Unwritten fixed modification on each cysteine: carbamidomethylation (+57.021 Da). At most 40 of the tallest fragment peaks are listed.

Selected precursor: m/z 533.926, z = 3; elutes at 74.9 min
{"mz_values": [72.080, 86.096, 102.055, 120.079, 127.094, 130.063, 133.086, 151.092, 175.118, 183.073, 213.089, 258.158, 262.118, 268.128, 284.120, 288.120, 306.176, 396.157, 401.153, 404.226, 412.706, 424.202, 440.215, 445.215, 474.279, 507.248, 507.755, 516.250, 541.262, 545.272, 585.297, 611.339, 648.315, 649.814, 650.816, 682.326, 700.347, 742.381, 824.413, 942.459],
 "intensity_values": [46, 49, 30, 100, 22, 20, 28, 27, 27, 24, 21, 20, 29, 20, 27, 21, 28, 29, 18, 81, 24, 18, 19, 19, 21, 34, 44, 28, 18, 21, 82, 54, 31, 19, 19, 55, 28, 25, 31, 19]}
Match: EATEGVAEAMHWLR (secure, 99%)
Modifications: none; Calculated monoisotopic mass: 1598.7511 Da; Matched intensity: 40%; Cleavages seen: 9 of 13; From protein: GTP-binding protein (gbp3, I3R8Y6); Measured neutral mass: 1598.756 Da; Stretches of unproven order: E1-A2, G5-V6, E8-A9, W12-L13
Ion assignments: {"imm V": 72.080, "imm L/I": 86.096, "a1": 102.055, "y1": 175.118, "b3-H2O": 284.120, "internal TEG": 288.120, "y4^2": 306.176, "y3": 474.279, "y8^2": 507.248, "y10^2": 585.297, "y4": 611.339, "y11^2": 649.814, "y12^2": 700.347, "y5": 742.381, "y7": 942.459}

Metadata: This one is from Haloferax mediterranei ATCC 33500. The sample: strain: R-4 (ATCC 33500); material: membrane fraction (detergent micelles); genotype: wild type; treatment: anaerobic with 50 mM nitrate (denitrifying); time: 6 days anaerobic incubation; medium: 20% salt water with 0.5% yeast extract; extract: Triton X-100 solubilised membrane proteins; method: reversed-phase peptide LC, positive ESI QTOF, Auto MS/MS. The enzyme used for digestion was trypsin. How were the ions fragmented? By CID.